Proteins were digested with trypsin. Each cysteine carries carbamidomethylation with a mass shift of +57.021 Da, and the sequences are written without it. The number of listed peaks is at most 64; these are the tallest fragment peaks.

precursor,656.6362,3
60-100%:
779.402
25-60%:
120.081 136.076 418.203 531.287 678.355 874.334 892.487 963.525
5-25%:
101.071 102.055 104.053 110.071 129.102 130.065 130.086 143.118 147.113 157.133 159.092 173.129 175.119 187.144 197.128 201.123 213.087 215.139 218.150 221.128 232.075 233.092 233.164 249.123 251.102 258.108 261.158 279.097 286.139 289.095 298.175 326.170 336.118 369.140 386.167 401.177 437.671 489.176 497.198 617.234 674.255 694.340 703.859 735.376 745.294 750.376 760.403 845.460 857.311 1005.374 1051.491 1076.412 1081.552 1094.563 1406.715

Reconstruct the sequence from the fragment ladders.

The precursor at m/z 656.6362, charge 3+, has a neutral mass of 1966.887 Da.

The y series is read from the C-terminus and starts from water plus a proton (19.018):
y1 175.119: +156.101 = R
y3 418.203: +243.084 = a gap (could be D + Q, or E + N, or G + W, in either order)
y4 531.287: +113.084 = L/I
y5 678.355: +147.068 = F
y6 779.402: +101.047 = T
y7 892.487: +113.085 = L/I
y8 963.525: +71.038 = A
y9 1094.563: +131.038 = M
Last y ion to MH+: 873.33 = an unread stretch

b-ion ladder, read starting at the N-terminus, from a single proton (1.007):
b2 232.075: +231.068 = a gap (could be A + C(+57.02), in either order)
b4 489.176: +257.101 = a gap (could be A + W, or C(+57.02) + P, or E + Q, in either order)
b5 617.234: +128.058 = Q
b6 674.255: +57.021 = G
b7 745.294: +71.039 = A
b8 874.334: +129.040 = maybe E
b9 1005.374: +131.040 = M
b10 1076.412: +71.038 = A

These singly charged ions give only part of the sequence: (231.068 Da)(257.101 Da)QGA(129.040 Da)MALTFL(243.084 Da)R. L is written for L/I.

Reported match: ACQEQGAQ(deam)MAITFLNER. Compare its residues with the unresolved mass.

AC(cam) accounts for the 231.068 gap (calc. 231.068).
QE accounts for the 257.101 gap (calc. 257.101).
Q(deam) accounts for the 129.040 gap (calc. 129.043).
NE accounts for the 243.084 gap (calc. 243.086).
Calculated mass 1966.888 Da; observed 1966.887 Da.

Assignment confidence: high, 99%
Annotation: {"101.071": "imm. Q", "102.055": "imm. E", "104.053": "imm. M", "120.081": "imm. F", "175.119": "y1", "187.144": "IT-CO internal", "197.128": "IT-H2O internal", "215.139": "IT internal", "221.128": "TF-CO internal", "232.075": "b2", "233.164": "FL-CO internal", "249.123": "TF internal", "258.108": "QE internal", "261.158": "FL internal", "289.095": "CQ internal", "386.167": "QEQ internal", "401.177": "y3-NH3", "418.203": "y3", "489.176": "b4", "531.287": "y4", "617.234": "b5", "674.255": "b6", "678.355": "y5", "745.294": "b7", "779.402": "y6", "857.311": "b8-NH3", "874.334": "b8", "892.487": "y7", "963.525": "y8", "1005.374": "b9", "1076.412": "b10", "1094.563": "y9"}